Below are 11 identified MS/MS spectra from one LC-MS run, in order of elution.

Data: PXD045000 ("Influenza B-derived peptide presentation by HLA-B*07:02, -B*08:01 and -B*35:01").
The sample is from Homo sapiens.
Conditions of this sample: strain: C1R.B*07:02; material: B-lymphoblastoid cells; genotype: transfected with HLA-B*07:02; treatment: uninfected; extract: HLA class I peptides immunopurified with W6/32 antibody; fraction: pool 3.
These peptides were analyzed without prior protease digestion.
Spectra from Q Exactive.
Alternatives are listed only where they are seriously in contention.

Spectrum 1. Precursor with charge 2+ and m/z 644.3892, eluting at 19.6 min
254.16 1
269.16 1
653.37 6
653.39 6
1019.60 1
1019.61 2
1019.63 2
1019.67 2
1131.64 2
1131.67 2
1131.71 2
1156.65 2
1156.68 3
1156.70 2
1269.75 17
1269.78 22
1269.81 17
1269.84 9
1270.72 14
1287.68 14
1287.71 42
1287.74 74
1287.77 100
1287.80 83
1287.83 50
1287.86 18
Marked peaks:
b2: 254.16
y2: 269.16
b5: 653.39
b8: 1019.61
y9: 1131.67
b9: 1156.68
precursor: 1287.77
Matches:
* RPRKDPLRHL [0.90]
Modified residues: none
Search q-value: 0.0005
Protein's organism: Homo sapiens
Stretches of unproven order: R3-D5, P6-R8

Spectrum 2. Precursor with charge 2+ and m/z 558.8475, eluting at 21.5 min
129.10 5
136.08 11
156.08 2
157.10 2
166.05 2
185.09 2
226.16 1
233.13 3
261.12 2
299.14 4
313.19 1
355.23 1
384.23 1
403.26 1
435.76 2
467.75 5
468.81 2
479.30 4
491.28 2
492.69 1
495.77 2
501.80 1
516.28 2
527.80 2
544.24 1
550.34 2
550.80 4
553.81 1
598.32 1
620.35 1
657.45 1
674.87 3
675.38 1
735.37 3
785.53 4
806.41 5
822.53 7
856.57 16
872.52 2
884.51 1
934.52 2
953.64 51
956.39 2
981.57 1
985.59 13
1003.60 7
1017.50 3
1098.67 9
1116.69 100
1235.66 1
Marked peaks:
immonium Y: 136.08
a2: 233.13
b2: 261.12
y8-NH3++: 468.81
precursor-NH3++: 550.34
y5: 657.45
y6: 785.53
y7: 856.57
b7: 872.52
y8: 953.64
b8: 985.59
precursor: 1116.69
Matches:
* YPAKRKQLL [0.99]
Modified residues: none
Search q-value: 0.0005
Protein's organism: Homo sapiens
Stretches of unproven order: R5-Q7
Likely co-fragmented peptide: SPKADVKNLM(+15.99) (2+, m/z 559.80): y1 166.05, b2 185.09, b3 313.19, b4 384.23, b6 598.32, y5 620.35

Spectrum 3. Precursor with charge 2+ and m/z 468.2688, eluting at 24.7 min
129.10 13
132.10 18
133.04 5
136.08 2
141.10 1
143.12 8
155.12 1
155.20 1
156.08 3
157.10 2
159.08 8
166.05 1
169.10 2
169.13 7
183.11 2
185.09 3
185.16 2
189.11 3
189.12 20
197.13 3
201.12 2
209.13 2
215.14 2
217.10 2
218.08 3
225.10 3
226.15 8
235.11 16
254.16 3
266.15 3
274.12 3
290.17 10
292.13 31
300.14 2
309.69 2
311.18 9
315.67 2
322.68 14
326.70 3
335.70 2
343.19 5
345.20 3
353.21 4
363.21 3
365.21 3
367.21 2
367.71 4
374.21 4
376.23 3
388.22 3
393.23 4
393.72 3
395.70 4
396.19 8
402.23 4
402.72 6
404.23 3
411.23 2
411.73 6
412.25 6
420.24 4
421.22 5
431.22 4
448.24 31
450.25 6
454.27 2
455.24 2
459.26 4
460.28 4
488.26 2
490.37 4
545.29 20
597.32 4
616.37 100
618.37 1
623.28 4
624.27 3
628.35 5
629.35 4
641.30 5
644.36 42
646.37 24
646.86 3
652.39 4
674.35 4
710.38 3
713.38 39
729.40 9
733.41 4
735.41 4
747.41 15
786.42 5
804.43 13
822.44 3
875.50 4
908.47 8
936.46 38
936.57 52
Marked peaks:
y1: 132.10
y2: 189.12
b2-NH3: 209.13
b2: 226.15
y3: 290.17
b3-H2O: 345.20
b3: 363.21
b7-H2O++: 365.21
b7++: 374.21
b8-H2O++: 393.72
b8++: 402.72
int HSPV: 421.22
b4: 450.25
precursor-H2O++: 459.26
a6: 618.37
b6-H2O: 628.35
b6-NH3: 629.35
b6: 646.37
y7: 710.38
b7-H2O: 729.40
b7: 747.41
b8-H2O: 786.42
b8: 804.43
Matches:
* KPHSPVTGL [0.99]
Modified residues: none
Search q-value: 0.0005
Protein's organism: Homo sapiens
Stretches of unproven order: K1-P2, P5-V6

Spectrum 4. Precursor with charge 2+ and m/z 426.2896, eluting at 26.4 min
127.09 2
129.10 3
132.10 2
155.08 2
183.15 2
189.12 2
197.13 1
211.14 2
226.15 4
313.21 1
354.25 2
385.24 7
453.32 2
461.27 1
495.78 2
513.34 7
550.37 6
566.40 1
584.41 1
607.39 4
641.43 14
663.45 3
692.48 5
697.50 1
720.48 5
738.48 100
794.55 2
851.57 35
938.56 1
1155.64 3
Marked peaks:
y1: 132.10
a2: 183.15
y2: 189.12
int PV: 197.13
b2: 211.14
int PK: 226.15
int PKK: 354.25
y4: 385.24
int KKPV: 453.32
y5: 513.34
int PKKPV: 550.37
int PKKPVG: 607.39
y6: 641.43
b6: 663.45
a7: 692.48
b7: 720.48
y7: 738.48
precursor: 851.57
Matches:
* LPKKPVGL [0.99]
Modified residues: none
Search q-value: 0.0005
Protein's organism: Homo sapiens
Stretches of unproven order: P5-V6

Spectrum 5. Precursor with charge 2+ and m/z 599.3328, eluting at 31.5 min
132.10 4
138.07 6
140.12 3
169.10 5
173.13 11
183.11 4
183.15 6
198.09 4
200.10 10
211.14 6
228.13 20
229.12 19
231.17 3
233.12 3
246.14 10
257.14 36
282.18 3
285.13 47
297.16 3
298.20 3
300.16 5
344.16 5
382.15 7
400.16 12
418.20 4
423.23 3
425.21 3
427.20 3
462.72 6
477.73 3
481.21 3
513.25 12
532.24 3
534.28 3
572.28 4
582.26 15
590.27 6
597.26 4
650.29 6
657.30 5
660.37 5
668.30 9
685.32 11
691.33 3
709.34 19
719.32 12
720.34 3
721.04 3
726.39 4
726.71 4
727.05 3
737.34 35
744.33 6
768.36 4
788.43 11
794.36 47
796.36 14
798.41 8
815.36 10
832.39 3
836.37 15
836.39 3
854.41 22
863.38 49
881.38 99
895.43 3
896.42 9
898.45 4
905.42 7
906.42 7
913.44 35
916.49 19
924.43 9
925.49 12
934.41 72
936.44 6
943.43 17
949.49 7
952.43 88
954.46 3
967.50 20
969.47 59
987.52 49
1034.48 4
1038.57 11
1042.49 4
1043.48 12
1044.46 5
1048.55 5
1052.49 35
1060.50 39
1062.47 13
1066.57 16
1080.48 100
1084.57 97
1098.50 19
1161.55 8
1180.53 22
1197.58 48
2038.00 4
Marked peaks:
y1: 132.10
a2: 183.15
b2: 211.14
y2: 231.17
b3: 282.18
y10-NH3++: 534.28
y6: 660.37
y7: 788.43
y8: 916.49
b9-H2O: 949.49
b9: 967.50
y9: 987.52
a10: 1038.57
b10-H2O: 1048.55
b10: 1066.57
y10: 1084.57
Matches:
* LPAQQREGSVL [0.99]
Modified residues: none
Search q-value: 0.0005
Protein's organism: Homo sapiens
Stretches of unproven order: R6-S9

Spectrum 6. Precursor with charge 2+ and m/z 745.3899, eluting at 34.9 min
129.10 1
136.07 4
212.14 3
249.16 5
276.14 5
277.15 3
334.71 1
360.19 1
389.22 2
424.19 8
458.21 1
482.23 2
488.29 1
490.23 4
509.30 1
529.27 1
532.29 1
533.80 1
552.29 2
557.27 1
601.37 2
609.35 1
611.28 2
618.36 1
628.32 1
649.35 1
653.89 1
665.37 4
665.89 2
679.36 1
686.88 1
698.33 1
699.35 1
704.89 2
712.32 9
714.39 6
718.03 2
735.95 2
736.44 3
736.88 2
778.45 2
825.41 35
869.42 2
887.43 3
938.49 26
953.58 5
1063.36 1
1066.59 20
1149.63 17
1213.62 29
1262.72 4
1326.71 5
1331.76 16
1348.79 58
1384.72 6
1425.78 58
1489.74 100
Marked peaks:
immonium Y: 136.07
a2: 249.16
b2: 277.15
int LM(+15.99)K: 389.22
b3: 424.19
y4: 482.23
y9++: 533.80
b4: 552.29
b5-CH4SO: 601.37
y5: 611.28
b5: 665.37
y6: 712.32
precursor-NH3++: 736.88
b6: 778.45
y7: 825.41
y8: 938.49
y9: 1066.59
y10-CH4SO: 1149.63
y10: 1213.62
y11: 1326.71
b11: 1384.72
Matches:
* YLM(+15.99)KILTERGYS [0.99]
Modified residues: oxidation on M3
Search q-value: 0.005
Stretches of unproven order: R9-Y11

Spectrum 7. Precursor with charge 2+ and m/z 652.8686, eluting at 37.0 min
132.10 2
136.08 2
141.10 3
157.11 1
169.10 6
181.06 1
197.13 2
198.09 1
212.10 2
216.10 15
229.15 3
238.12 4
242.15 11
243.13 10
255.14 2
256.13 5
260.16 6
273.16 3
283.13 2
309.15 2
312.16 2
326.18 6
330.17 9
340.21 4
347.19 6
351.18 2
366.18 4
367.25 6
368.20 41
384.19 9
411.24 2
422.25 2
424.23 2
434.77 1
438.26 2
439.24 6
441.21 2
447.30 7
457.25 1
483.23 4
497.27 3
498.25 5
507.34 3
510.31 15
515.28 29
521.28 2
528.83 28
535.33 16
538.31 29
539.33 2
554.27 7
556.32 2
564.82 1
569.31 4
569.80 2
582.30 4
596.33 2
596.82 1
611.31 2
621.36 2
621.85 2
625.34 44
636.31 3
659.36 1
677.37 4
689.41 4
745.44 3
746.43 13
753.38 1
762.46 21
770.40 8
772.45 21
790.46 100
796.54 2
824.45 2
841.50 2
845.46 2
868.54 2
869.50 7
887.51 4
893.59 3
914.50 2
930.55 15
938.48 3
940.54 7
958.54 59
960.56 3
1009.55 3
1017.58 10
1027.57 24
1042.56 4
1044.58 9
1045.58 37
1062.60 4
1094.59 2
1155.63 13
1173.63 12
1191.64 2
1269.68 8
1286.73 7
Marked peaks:
y1: 132.10
int PA-CO: 141.10
int PA: 169.10
int SQ-H2O: 198.09
int SQ: 216.10
int PGT-H2O: 238.12
y2-H2O: 242.15
y2-NH3: 243.13
int PGT: 256.13
y2: 260.16
y3-NH3: 330.17
y3: 347.19
b3: 367.25
int PASQ: 384.19
int PRPA: 422.25
y5-H2O: 497.27
y5-NH3: 498.25
a5: 507.34
y5: 515.28
b5: 535.33
y12++: 596.33
b7: 689.41
y8-NH3: 753.38
a8: 762.46
y8: 770.40
b8-H2O: 772.45
b8: 790.46
b9-H2O: 869.50
b9: 887.51
a10: 930.55
b10-H2O: 940.54
b10: 958.54
a11: 1017.58
b11-H2O: 1027.57
b11: 1045.58
y11: 1094.59
b12-H2O: 1155.63
b12: 1173.63
y12: 1191.64
Matches:
* LPRPAPGTPASQL [0.99]
Modified residues: none
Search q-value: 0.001
Protein's organism: Homo sapiens
Stretches of unproven order: P4-A5, P6-G7

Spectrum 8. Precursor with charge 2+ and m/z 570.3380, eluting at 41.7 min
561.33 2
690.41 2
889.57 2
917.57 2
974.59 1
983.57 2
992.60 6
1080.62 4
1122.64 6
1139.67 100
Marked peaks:
precursor-H2O++: 561.33
b6-NH3: 690.41
a8: 889.57
b8: 917.57
b9: 974.59
y9: 983.57
precursor: 1139.67
Matches:
* RPRIPSPIGF [0.90]
Modified residues: none
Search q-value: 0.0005
Protein's organism: Homo sapiens
Stretches of unproven order: P2-I8

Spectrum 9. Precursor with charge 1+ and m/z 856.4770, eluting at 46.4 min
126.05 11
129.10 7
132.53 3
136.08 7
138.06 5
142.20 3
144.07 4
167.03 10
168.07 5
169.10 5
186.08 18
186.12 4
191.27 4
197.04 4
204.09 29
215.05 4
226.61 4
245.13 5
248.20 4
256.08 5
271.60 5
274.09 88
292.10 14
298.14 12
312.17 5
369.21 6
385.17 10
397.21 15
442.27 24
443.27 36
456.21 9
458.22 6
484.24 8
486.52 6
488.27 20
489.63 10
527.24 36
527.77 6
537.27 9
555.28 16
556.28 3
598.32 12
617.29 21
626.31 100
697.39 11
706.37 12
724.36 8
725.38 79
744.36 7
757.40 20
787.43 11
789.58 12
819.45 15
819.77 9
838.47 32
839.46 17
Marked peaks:
int PAE: 298.14
a4: 369.21
int PAES: 385.17
b4: 397.21
y5-H2O: 442.27
int PAESA: 456.21
b5: 484.24
int PAESAA: 527.24
b6-H2O: 537.27
b6: 555.28
a7: 598.32
b7: 626.31
a8: 697.39
b8: 725.38
y8: 757.40
precursor-H2O: 838.47
precursor-NH3: 839.46
Matches:
* VPAESAAVL [0.99]
Modified residues: none
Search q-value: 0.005
Protein's organism: Homo sapiens
Stretches of unproven order: P2-E4

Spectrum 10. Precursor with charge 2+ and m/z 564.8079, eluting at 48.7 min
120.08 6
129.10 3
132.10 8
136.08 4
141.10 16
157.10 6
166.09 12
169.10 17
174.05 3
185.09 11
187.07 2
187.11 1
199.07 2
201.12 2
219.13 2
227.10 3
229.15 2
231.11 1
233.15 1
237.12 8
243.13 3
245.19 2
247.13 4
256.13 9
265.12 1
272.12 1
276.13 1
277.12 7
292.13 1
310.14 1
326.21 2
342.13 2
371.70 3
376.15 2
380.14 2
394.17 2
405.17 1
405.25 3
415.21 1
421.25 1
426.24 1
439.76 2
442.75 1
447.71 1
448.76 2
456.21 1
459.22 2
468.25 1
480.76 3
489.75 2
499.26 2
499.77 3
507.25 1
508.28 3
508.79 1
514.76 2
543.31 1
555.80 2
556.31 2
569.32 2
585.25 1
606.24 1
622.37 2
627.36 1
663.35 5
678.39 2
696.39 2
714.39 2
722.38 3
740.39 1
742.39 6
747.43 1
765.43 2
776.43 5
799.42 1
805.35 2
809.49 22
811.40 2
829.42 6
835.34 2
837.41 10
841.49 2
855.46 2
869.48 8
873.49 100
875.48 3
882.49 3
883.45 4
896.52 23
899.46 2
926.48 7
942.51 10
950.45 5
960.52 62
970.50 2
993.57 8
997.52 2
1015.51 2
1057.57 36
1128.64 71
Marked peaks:
y1: 132.10
a2: 141.10
int PS-CO: 157.10
b2: 169.10
int PS: 185.09
y2: 247.13
b3: 256.13
y3-H2O: 376.15
y3: 394.17
y8-CH4SO++: 448.76
y8++: 480.76
b9++: 499.26
y4: 507.25
b6: 622.37
int PLRLM(+15.99): 627.36
y5: 663.35
int PLRLM(+15.99)D: 742.39
y6: 776.43
y7-CH4SO: 809.49
y7: 873.49
b8: 882.49
y8-CH4SO: 896.52
y8-H2O: 942.51
y8: 960.52
y9-CH4SO: 993.57
b9: 997.52
y9: 1057.57
Matches:
* APSPLRLM(+15.99)DL [0.99]
Modified residues: oxidation on M8
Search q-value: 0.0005
Protein's organism: Homo sapiens
Stretches of unproven order: none

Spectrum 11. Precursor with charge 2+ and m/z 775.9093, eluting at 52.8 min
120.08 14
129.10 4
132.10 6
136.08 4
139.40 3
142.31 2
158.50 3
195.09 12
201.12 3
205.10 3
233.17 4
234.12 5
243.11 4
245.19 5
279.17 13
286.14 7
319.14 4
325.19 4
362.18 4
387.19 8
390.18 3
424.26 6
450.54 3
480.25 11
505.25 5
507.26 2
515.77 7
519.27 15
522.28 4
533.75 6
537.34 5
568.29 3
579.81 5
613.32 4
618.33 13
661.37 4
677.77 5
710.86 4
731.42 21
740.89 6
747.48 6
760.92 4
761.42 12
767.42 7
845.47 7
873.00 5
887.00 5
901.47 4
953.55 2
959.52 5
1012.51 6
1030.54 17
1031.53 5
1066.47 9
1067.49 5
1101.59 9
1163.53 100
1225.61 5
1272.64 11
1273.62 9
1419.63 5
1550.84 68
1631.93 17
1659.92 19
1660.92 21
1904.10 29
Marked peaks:
immonium F: 120.08
y1: 132.10
b2: 195.09
int AGN: 243.11
y2: 279.17
int GNF: 319.14
int PNI: 325.19
int AGNF: 390.18
int PNIV: 424.26
b9++: 480.25
b10-NH3++: 507.26
b10++: 515.77
b5: 519.27
int PNIVI: 537.34
b12++: 579.81
b6: 618.33
b7: 731.42
b8: 845.47
b9: 959.52
b10: 1030.54
b11: 1101.59
b13: 1272.64
Matches:
* GHPNIVINNAAGNFI [0.99]
Modified residues: none
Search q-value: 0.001
Protein's organism: Homo sapiens
Stretches of unproven order: G1-H2, P3-I5